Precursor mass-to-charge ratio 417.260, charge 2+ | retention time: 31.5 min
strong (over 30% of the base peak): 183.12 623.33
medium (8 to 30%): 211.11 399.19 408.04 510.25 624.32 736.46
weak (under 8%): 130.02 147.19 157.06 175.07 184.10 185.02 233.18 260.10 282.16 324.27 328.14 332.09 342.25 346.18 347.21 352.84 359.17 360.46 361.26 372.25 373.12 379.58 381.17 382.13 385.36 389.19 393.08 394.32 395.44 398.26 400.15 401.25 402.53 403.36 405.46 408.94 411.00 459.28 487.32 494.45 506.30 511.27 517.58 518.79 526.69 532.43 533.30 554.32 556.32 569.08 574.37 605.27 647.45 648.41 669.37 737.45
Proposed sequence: PIIYSIK
Confidence: toss-up
Alternatives: PIIYSLK (long shot)
Leucine and isoleucine cannot be told apart here.
Precursor neutral mass: 832.505 Da
Fragment matches for the first candidate:
y(1) +K	147.19
y(2) +I	260.10
y(3) +S	347.21
y(4) +Y	510.25
y(5) +I	623.33
y(6) +I	736.46
b(2) +PI	211.11
b(3) +I	324.27
b(5) +YS	574.37
b(5)-H2O	556.32
b(6)-H2O	669.37
a(2)	183.12
precursor-H2O++	408.04
y(4) iso1	511.27
y(5) iso1	624.32
y(6) iso1	737.45

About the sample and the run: The sample: run type: standard; material: synthetic tryptic peptide pool. Fragmentation was carried out by CID, with Orbitrap Fusion ETD as the instrument. Fragments were measured at unit resolution, so match them within 0.5 m/z. No biological sample was used; the peptides were synthesised.